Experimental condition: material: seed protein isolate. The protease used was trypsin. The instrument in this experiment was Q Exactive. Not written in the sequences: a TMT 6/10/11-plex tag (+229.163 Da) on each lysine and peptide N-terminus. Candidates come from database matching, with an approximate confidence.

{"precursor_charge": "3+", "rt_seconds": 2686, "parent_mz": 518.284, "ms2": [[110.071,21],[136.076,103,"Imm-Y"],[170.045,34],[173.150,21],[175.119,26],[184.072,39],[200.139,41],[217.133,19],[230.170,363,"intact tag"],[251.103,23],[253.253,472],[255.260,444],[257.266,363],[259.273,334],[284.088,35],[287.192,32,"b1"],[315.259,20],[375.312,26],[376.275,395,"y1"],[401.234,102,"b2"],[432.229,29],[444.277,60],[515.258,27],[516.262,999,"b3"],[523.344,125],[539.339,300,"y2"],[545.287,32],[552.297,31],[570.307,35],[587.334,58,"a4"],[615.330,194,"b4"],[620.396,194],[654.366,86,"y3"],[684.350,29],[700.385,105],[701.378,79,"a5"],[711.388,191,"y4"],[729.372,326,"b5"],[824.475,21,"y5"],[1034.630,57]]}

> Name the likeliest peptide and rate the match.
GNDVNLGDYK
Estimated confidence: 0.99
Also possible: n/a

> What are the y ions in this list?
y1, y2, y3, y4 and y5.